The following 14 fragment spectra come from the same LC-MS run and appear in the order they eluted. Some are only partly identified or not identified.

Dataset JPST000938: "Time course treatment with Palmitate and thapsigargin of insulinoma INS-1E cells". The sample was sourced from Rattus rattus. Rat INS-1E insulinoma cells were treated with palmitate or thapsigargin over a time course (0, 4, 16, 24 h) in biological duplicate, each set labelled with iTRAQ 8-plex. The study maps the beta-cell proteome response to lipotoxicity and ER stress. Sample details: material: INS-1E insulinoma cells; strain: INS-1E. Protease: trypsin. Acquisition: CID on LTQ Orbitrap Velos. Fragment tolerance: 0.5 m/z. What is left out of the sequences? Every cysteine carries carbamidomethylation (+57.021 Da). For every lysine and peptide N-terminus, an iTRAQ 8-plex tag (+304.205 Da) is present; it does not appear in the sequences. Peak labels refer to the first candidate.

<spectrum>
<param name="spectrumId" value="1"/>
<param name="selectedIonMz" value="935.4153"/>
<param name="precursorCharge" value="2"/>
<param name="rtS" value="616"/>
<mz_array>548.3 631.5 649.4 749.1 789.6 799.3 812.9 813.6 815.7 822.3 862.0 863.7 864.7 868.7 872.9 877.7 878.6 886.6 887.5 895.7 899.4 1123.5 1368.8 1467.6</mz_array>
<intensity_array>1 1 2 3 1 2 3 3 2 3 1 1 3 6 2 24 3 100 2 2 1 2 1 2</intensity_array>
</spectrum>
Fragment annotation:
  749.1 b11-H3PO4++
  799.3 y6+
  812.9 b12-H3PO4++
  886.6 p-H3PO4++
  1123.5 y10-H3PO4+
  1368.8 b10-H3PO4+
Assignment: SRTPSAS[+79.9663]HEEQQE, probability 55%; else SRTPS[+79.9663]ASHEEQQE, probability 35%

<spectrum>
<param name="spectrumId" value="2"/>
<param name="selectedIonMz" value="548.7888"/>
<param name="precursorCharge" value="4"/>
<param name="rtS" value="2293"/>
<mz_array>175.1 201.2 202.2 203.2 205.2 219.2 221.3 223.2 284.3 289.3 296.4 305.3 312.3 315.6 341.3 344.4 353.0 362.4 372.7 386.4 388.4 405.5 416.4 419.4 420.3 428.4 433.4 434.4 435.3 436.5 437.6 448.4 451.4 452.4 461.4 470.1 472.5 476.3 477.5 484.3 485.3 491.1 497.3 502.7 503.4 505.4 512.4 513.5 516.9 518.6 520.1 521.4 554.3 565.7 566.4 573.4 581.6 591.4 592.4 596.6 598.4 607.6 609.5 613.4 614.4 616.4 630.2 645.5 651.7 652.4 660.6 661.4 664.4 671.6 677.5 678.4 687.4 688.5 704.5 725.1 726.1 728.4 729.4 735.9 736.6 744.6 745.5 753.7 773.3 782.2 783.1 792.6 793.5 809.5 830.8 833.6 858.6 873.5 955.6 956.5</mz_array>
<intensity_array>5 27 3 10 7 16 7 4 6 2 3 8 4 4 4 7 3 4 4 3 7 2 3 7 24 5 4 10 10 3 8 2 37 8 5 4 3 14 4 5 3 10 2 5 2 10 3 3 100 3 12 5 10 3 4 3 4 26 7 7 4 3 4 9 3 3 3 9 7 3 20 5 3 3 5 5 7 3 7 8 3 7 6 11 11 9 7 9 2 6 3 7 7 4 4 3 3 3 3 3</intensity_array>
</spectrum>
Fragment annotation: nothing assigned
Assignment: not identified

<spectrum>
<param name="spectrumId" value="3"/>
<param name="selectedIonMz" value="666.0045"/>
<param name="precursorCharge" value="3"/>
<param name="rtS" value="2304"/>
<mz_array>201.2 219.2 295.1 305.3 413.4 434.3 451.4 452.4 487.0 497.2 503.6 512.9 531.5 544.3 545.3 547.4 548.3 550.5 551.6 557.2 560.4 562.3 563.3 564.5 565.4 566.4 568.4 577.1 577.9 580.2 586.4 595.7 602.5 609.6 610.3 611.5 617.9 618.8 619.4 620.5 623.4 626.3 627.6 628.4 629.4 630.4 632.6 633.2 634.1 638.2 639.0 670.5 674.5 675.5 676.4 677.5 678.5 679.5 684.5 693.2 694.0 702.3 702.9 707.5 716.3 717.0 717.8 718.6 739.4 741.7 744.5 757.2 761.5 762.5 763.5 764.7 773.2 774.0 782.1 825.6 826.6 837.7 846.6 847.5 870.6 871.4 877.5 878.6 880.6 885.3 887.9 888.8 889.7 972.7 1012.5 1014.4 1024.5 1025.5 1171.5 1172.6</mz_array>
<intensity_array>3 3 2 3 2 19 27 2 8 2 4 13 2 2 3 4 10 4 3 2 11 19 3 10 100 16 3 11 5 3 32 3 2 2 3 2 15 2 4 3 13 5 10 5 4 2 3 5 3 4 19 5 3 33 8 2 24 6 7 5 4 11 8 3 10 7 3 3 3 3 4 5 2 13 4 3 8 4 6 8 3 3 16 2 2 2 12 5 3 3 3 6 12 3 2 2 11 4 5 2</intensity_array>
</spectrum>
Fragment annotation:
  434.3 b1+
  451.4 y1+
  452.4 y1+ iso1
  512.9 b6++
  544.3 b2-H2O+
  545.3 b2-NH3+
  547.4 y2-H2O+
  548.3 y2-NH3+
  560.4 y6++
  562.3 b2+
  563.3 b2+ iso1
  565.4 y2+
  566.4 y2+ iso1
  617.9 y7++
  675.5 b3+
  676.4 b3+ iso1
  678.5 y3+
  679.5 y3+ iso1
  716.3 b9++
  744.5 b4-H2O+
  762.5 b4+
  763.5 b4+ iso1
  877.5 b5+
  878.6 b5+ iso1
  972.7 y5+
  1024.5 b6+
  1025.5 b6+ iso1
Assignment: EQLSDM[+15.9949]MM[+31.9898]INK, probability 55%; else EQLSDM[+15.9949]M[+31.9898]MINK, probability 35%

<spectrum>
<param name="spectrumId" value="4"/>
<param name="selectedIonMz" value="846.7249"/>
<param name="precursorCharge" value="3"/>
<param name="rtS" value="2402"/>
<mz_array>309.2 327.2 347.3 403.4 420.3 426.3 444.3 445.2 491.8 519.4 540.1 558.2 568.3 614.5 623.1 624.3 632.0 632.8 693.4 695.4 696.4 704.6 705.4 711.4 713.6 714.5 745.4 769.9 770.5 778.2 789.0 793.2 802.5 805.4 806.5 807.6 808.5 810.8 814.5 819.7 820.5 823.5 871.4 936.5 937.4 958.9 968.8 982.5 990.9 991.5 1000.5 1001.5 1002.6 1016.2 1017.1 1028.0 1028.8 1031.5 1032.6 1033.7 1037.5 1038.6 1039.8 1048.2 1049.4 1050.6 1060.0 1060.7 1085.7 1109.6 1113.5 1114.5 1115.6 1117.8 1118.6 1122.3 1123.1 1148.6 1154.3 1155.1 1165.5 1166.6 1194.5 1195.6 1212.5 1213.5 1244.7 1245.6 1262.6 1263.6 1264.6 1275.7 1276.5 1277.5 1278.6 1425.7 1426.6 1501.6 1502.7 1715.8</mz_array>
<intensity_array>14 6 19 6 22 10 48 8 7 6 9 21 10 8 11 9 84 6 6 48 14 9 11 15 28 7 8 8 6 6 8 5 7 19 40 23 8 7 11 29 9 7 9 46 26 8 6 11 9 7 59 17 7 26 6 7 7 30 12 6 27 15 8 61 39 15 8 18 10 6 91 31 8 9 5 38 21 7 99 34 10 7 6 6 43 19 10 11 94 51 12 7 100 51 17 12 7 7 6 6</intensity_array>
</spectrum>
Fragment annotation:
  347.3 y3+
  420.3 b1+
  426.3 y4-H2O+
  444.3 y4+
  445.2 y4+ iso1
  519.4 y9++
  558.2 y5+
  623.1 y11-H2O++
  624.3 b3+
  632.0 y11++
  693.4 b4-H2O+
  695.4 y6+
  696.4 y6+ iso1
  711.4 b4+
  713.6 y12++
  769.9 y13++
  805.4 y7-H2O+
  823.5 y7+
  871.4 b5+
  936.5 y8+
  937.4 y8+ iso1
  990.9 b14++
  1000.5 b6+
  1001.5 b6+ iso1
  1037.5 y9+
  1038.6 y9+ iso1
  1048.2 b15++
  1060.0 y18++
  1113.5 b7+
  1114.5 b7+ iso1
  1148.6 y10-NH3+
  1154.3 b17++
  1165.5 y10+
  1166.6 y10+ iso1
  1244.7 y11-H2O+
  1245.6 y11-NH3+
  1262.6 y11+
  1263.6 y11+ iso1
  1276.5 b8+
  1277.5 b8+ iso1
  1425.7 y12+
  1426.6 y12+ iso1
  1501.6 b10+
  1502.7 b10+ iso1
  1715.8 b12+
Assignment: DM[+15.9949]GSCEIYPQTIQHNPN[+0.9840]GR, probability 95%

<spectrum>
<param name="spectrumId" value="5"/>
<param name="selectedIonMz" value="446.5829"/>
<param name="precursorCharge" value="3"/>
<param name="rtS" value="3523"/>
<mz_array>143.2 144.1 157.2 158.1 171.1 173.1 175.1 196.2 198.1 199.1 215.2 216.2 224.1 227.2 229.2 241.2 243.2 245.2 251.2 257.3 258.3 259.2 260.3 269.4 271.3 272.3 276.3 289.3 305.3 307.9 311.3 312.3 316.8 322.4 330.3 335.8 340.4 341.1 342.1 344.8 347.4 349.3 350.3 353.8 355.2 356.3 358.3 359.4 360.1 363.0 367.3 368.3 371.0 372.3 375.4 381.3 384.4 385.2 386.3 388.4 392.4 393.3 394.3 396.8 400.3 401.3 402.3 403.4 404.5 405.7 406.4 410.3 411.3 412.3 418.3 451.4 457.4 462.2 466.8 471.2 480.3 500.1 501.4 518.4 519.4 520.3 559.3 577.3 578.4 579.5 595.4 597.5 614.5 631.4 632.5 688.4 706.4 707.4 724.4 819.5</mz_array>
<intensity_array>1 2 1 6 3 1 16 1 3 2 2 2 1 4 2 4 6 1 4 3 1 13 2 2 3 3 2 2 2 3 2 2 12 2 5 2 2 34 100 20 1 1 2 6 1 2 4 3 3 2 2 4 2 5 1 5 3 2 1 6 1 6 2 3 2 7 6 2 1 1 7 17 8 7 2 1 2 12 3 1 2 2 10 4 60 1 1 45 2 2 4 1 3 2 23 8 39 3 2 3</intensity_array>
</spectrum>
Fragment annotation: nothing assigned
Assignment: no reliable match

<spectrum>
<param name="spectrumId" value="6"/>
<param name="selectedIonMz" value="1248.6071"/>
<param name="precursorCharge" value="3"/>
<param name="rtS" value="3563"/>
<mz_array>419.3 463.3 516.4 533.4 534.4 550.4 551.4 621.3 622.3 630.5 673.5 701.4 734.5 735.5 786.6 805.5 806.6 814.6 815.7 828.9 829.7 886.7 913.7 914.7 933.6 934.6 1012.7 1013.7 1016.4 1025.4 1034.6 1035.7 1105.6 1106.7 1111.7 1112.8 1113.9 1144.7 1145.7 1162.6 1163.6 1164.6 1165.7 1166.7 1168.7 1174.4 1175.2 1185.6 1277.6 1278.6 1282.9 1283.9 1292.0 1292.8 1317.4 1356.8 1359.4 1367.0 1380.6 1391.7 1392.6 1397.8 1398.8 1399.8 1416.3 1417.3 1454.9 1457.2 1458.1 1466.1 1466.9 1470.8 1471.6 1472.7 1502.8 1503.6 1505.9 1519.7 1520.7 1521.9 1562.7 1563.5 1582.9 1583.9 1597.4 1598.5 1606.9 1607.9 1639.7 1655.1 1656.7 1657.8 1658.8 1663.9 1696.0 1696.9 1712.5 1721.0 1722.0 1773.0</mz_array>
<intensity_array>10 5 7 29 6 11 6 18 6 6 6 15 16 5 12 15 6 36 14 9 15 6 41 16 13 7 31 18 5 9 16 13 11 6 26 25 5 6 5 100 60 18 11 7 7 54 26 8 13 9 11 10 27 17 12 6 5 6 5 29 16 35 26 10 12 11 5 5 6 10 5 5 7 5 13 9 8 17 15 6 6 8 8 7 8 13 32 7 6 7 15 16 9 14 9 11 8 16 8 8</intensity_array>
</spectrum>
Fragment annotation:
  419.3 b1+
  463.3 y3+
  516.4 b2-NH3+
  533.4 b2+
  534.4 b2+ iso1
  550.4 y4+
  621.3 y5+
  622.3 y5+ iso1
  630.5 b3+
  673.5 a4+
  701.4 b4+
  734.5 y6+
  735.5 y6+ iso1
  805.5 y7+
  806.6 y7+ iso1
  814.6 b5+
  815.7 b5+ iso1
  886.7 y16++
  913.7 b6+
  914.7 b6+ iso1
  933.6 y8+
  934.6 y8+ iso1
  1012.7 b7+
  1013.7 b7+ iso1
  1025.4 y18++
  1034.6 y9+
  1035.7 y9+ iso1
  1105.6 y10+
  1106.7 y10+ iso1
  1111.7 b8+
  1144.7 y11-H2O+
  1162.6 y11+
  1163.6 y11+ iso1
  1174.4 y21++
  1277.6 y12+
  1278.6 y12+ iso1
  1282.9 b10+ or b21-H2O++
  1292.0 b21++
  1317.4 y24++
  1391.7 y13+
  1392.6 y13+ iso1
  1397.8 b11+
  1398.8 b11+ iso1
  1416.3 y26++
  1454.9 b12+
  1466.1 y27++
  1502.8 y14-NH3+
  1503.6 y14-NH3+ iso1
  1505.9 b26++
  1519.7 y14+
  1520.7 y14+ iso1
  1582.9 b13+
  1583.9 b13+ iso1
  1597.4 y30-H2O++
  1656.7 y15+
  1657.8 y15+ iso1
  1696.0 b14+
  1696.9 b14+ iso1
  1712.5 b30-H2O++
Assignment: NNPAIVVVGNN[+0.9840]GQINYDHQNDGATQALASCQR, probability 95%

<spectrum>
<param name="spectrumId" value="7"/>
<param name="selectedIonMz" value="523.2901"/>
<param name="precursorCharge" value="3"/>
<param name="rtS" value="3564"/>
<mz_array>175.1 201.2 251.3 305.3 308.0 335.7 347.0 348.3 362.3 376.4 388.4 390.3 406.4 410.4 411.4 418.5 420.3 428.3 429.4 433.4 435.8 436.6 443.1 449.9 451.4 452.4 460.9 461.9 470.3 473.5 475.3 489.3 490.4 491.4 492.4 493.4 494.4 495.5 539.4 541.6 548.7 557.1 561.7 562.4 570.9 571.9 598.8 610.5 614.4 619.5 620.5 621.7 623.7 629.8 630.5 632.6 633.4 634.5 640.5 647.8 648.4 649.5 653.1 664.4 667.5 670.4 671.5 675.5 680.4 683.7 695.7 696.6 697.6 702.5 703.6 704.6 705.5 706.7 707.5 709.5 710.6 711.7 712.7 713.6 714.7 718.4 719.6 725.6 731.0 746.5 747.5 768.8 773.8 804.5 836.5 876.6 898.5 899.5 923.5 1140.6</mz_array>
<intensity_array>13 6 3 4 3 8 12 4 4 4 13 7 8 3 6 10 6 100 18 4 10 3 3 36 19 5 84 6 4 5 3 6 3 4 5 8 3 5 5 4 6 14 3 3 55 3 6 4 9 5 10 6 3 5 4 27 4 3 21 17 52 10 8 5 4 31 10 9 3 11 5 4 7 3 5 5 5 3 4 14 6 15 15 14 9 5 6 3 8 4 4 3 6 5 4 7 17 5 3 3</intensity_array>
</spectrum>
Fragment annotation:
  175.1 y1+
  335.7 y6++
  406.4 b1+
  428.3 y4+
  429.4 y4+ iso1
  449.9 b5++
  460.9 y8++
  491.4 a2+
  570.9 b7++
  620.5 a3+
  647.8 b9++
  648.4 b3+
  649.5 b3+ iso1
  670.4 y6+
  671.5 y6+ iso1
  747.5 b4+
  898.5 b5+
  899.5 b5+ iso1
  1140.6 b7+
Assignment: TLEVEIEPGVR plus a sodium ion in place of a proton (+21.982 Da), site not determined, probability 90%

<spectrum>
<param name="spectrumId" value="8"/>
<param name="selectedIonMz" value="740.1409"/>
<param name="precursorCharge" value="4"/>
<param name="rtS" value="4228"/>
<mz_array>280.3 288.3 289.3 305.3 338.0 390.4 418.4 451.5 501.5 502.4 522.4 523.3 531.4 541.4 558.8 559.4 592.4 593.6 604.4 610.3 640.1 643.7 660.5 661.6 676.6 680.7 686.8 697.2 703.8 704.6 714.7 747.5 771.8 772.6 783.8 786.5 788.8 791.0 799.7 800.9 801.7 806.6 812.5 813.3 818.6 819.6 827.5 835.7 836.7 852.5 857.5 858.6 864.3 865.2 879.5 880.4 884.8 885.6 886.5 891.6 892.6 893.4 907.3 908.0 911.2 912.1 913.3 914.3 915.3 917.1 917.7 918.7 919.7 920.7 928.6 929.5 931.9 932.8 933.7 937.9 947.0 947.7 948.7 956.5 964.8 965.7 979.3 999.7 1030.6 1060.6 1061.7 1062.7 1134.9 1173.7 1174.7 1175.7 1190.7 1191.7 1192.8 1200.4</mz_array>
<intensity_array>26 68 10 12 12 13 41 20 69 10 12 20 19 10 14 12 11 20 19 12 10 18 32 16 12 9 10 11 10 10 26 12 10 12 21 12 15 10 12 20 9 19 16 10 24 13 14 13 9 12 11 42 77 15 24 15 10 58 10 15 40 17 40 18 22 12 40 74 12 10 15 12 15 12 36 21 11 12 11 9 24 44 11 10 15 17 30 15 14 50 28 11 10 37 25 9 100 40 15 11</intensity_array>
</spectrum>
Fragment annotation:
  501.5 y8++
  523.3 b1+
  558.8 y9++
  559.4 y4+
  610.3 b2+
  676.6 b6++
  783.8 b8++ or y17+++
  919.7 b5+
  928.6 b18+++
  979.3 b11++
  1200.4 b15++
Assignment: W[+31.9898]SPVIKDVM[+15.9949]EDVVEDRLDR, probability 90%

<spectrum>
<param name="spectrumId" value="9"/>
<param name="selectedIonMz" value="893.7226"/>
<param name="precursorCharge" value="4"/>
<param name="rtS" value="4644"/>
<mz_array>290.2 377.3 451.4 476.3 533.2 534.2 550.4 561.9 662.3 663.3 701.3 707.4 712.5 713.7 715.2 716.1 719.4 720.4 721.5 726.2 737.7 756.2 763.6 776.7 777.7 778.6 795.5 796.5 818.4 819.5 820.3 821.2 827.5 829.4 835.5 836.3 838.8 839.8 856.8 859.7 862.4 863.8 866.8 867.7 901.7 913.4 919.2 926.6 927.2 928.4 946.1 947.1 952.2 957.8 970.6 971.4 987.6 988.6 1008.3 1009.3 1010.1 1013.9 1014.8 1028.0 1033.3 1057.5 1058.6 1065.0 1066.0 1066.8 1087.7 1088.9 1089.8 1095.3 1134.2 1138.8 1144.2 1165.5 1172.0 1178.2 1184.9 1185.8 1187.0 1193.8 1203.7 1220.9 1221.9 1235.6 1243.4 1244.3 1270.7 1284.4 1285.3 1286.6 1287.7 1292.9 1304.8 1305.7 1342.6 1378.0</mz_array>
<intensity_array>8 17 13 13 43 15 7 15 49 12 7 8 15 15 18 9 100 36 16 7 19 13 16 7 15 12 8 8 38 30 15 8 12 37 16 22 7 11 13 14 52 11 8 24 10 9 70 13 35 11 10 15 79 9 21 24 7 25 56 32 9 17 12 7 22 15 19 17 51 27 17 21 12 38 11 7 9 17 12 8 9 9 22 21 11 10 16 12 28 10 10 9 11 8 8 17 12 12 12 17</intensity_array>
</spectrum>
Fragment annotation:
  290.2 y2+
  377.3 y3+
  476.3 y4+
  533.2 y5+
  534.2 y5+ iso1
  662.3 y6+
  663.3 y6+ iso1
  701.3 y7-H2O+
  719.4 y7+
  720.4 y7+ iso1
  818.4 y8+
  827.5 b12++
  988.6 y10+
  1087.7 y11+
  1165.5 b19++
  1193.8 b20++
  1243.4 b21++
  1292.9 b22++
  1342.6 b23++
  1378.0 b24++
Assignment: QGLYDRLPPLPVTP[+15.9949]GM[+15.9949]EGAGVVVAVGEGVSDR, probability 45%; else QGLYDRLP[+15.9949]PLPVTPGM[+15.9949]EGAGVVVAVGEGVSDR, probability 5%; else QGLYDRLPP[+15.9949]LPVTPGM[+15.9949]EGAGVVVAVGEGVSDR, probability 5%; else QGLYDRLP[+15.9949]PLPVTP[+15.9949]GMEGAGVVVAVGEGVSDR, probability 5%

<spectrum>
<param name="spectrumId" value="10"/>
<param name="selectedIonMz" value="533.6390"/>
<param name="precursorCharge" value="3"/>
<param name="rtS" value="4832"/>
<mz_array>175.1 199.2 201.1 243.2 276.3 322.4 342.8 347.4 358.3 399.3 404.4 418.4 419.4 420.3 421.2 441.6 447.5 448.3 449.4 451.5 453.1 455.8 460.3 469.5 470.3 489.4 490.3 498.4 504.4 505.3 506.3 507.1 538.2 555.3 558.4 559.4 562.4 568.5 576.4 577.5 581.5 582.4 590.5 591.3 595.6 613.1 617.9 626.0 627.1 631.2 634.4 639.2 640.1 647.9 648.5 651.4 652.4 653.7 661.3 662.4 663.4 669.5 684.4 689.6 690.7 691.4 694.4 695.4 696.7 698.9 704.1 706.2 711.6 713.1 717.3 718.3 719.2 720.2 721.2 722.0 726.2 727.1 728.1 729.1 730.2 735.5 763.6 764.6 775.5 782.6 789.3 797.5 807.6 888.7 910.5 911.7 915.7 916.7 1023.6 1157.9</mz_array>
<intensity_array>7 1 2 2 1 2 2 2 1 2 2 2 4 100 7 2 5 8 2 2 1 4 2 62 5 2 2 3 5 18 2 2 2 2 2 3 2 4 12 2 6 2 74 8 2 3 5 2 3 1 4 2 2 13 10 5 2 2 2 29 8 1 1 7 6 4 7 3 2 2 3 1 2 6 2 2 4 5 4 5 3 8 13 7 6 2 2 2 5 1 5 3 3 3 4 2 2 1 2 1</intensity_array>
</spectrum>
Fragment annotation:
  175.1 y1+
  420.3 b1+
  421.2 b1+ iso1
  448.3 y4+
  449.4 y4+ iso1
  455.8 b5++
  505.3 a2+
  576.4 y5+
  577.5 y5+ iso1
  590.5 y10++
  662.4 b9++
  689.6 y6+
  797.5 b4+
  910.5 b5+
  911.7 b5+ iso1
  915.7 y8+
  916.7 y8+ iso1
Assignment: DLELLIQTATR with a sodium ion in place of a proton (+21.982 Da) (unlocalised), probability 90%

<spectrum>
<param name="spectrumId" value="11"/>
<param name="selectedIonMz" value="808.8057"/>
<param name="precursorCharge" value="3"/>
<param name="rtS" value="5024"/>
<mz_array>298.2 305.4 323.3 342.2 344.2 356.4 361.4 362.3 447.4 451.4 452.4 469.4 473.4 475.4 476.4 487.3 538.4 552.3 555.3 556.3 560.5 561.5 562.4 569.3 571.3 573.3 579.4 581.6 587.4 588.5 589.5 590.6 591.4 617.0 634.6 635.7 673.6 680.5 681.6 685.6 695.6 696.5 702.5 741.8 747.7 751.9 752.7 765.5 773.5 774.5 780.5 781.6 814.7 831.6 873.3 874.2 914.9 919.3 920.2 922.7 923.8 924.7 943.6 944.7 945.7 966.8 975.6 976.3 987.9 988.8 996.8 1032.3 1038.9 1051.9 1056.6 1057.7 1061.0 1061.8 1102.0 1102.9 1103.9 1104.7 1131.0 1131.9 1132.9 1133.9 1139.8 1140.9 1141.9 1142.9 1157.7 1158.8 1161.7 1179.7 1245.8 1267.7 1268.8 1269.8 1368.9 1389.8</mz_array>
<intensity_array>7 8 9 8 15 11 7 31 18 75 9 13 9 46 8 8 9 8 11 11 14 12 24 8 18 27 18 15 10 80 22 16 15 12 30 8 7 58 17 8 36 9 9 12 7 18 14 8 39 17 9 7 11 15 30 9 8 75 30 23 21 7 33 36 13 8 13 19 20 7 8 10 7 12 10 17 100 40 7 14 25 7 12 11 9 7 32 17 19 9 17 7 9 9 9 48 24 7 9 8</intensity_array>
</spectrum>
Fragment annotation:
  362.3 b1+
  447.4 a2+
  451.4 y1+
  452.4 y1+ iso1
  475.4 b2+
  476.4 b2+ iso1
  560.5 a3+
  562.4 y2-NH3+
  579.4 y2+
  588.5 b3+
  589.5 b3+ iso1
  634.6 y8++
  680.5 y3+
  681.6 y3+ iso1
  685.6 b4+
  741.8 y10++
  814.7 b5+
  831.6 y4+
  873.3 b13++
  919.3 y13++
  943.6 b6+
  944.7 y5+
  945.7 y5+ iso1
  966.8 y14-H2O++
  975.6 y14++
  987.9 b15++
  1032.3 y15++
  1056.6 b7+
  1057.7 y6+
  1157.7 b8+
  1158.8 b8+ iso1
  1267.7 y8+
  1268.8 y8+ iso1
  1368.9 y9+
Assignment: GLLPEELTPLILETQK with a sodium ion in place of a proton (+21.982 Da); the site is not settled, probability 90%

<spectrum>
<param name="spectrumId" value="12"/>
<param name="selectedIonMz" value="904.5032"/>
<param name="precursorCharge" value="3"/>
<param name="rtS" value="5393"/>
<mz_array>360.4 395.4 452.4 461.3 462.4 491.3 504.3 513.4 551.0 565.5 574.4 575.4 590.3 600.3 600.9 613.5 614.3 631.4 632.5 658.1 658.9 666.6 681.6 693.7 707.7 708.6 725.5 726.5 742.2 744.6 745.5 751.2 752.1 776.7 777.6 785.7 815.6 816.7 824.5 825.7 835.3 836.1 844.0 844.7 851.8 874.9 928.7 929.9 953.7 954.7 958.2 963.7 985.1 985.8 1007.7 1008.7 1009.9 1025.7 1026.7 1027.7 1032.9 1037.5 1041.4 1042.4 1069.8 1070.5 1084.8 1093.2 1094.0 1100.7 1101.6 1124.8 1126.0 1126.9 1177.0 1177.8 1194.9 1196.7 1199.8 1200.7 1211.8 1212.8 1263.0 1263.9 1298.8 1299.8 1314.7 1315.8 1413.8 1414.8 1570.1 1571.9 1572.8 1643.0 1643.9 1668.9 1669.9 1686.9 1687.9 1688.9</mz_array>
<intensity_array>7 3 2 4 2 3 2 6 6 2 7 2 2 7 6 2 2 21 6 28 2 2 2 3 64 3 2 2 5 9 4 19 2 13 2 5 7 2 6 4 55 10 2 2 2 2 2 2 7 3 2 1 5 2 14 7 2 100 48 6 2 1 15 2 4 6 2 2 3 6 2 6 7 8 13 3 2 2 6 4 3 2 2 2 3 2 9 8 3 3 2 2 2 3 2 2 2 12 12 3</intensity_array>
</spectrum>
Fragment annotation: nothing assigned
Assignment: no peptide assigned

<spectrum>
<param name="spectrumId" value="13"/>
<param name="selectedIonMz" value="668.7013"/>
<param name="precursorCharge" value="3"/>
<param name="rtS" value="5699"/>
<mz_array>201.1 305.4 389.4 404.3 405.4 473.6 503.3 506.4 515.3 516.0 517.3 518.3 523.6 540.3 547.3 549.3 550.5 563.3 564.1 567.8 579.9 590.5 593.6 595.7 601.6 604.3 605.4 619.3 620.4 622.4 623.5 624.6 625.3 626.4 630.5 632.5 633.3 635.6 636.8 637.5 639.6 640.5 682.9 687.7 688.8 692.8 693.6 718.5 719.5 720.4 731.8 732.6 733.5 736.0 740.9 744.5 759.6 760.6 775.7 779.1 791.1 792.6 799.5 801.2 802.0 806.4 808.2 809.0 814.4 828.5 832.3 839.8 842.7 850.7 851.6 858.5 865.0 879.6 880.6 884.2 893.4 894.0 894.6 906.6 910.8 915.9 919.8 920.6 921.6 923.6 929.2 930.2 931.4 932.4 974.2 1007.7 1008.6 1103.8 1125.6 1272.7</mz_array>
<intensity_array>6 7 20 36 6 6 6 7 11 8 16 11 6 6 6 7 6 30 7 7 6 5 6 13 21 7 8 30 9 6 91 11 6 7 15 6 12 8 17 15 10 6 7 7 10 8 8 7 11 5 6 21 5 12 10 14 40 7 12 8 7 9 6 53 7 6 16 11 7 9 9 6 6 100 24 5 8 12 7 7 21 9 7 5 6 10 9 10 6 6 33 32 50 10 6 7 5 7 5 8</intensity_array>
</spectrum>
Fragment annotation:
  389.4 y3+
  404.3 b1+
  405.4 b1+ iso1
  517.3 b2+
  563.3 b7++
  579.9 y9++
  619.3 y5+
  620.4 y5+ iso1
  623.5 y10++
  630.5 b3+
  636.8 b8++
  732.6 y6+
  733.5 y6+ iso1
  759.6 b4+
  760.6 b4+ iso1
  801.2 y13++
  828.5 b5-H2O+
  865.0 b12++
  879.6 y7+
  880.6 y7+ iso1
  915.9 b13++
  1007.7 y8+
  1008.6 y8+ iso1
  1125.6 b7+
  1272.7 b8+
Assignment: VLLESEQFLTELTR with a sodium ion in place of a proton (+21.982 Da); the site is not settled, probability 90%

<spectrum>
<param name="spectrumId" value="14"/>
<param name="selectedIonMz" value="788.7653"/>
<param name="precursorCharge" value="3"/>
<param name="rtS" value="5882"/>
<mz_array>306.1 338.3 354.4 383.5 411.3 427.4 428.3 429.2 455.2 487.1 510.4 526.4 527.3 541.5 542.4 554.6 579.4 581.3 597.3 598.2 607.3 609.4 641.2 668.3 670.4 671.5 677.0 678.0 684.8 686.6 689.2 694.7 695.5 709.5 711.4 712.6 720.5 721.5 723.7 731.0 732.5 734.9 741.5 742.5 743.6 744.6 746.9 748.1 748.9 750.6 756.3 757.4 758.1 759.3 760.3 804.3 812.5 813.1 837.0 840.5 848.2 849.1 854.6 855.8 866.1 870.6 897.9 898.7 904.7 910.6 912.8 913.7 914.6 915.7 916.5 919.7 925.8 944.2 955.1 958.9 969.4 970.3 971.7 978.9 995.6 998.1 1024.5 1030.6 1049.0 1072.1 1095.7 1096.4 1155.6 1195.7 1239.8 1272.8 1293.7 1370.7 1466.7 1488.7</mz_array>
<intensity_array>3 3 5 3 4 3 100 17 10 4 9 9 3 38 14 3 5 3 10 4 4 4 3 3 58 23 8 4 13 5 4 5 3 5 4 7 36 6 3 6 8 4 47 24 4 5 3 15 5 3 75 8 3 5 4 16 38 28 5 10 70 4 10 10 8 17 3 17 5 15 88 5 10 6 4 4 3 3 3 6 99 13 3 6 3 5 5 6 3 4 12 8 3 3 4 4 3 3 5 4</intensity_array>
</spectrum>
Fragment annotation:
  411.3 y4-NH3+
  428.3 y4+
  429.2 y4+ iso1
  541.5 y5+
  542.4 y5+ iso1
  670.4 y6+
  671.5 y6+ iso1
  684.8 b9++
  686.6 b3+
  720.5 b10++
  741.5 y7+
  742.5 y7+ iso1
  756.3 b11++
  812.5 b12++
  848.2 b13++
  854.6 y8+
  870.6 a5+
  898.7 b5+
  912.8 b14++
  969.4 b15++
  1095.7 b18++
  1239.8 b8+
Assignment: FSM[+15.9949]VLP[+15.9949]EVEAALAEIPGVR, probability 65%